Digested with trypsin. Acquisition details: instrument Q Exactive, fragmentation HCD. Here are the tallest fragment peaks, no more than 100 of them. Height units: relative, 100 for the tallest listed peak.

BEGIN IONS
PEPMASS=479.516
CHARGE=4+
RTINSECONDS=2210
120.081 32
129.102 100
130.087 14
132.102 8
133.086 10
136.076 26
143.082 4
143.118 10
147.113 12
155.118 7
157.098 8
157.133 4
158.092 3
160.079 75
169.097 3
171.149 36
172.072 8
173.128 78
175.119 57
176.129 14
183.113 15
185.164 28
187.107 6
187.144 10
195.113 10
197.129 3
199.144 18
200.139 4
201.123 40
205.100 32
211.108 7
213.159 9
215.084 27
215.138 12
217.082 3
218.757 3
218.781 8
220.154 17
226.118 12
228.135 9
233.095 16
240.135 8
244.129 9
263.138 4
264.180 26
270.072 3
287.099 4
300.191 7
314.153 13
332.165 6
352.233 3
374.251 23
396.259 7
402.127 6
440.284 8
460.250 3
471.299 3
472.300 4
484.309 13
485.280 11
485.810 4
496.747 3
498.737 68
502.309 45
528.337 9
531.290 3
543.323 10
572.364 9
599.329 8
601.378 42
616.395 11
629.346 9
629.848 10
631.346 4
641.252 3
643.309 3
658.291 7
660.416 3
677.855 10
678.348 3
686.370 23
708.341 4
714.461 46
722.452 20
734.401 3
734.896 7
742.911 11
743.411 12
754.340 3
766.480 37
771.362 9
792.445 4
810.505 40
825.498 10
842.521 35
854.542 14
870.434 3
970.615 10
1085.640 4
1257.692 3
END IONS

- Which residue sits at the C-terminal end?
  R, that is, arginine.

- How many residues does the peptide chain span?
  Peptide length = 17 residues.

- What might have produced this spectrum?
  MTVVLNGDDKQIVQAKR
Match confidence: firm

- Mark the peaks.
  y1 = 175.119, y6 = 714.461, y4 = 502.309, y5 = 601.378, y7 = 842.521, a2 = 205.100, b2-H2O = 215.084, y3 = 374.251, y12++ = 686.370, b2 = 233.095, b3-H2O = 314.153, y13++ 13C = 743.411, y4-NH3 = 485.280, y13++ = 742.911, y12-NH3++ = 677.855, y7-NH3 = 825.498, y9++ = 543.323, y8 = 970.615, y11++ 13C = 629.848, y11++ = 629.346, TVV internal = 300.191, b3 = 332.165, NGDD internal = 402.127, NGD internal = 287.099, y9 = 1085.640, y8++ = 485.810, y14++ = 792.445, y11 = 1257.692, y13-NH3++ = 734.401, y1-NH3 = 158.092

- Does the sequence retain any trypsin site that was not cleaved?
  2 left uncut: after K10 and K16.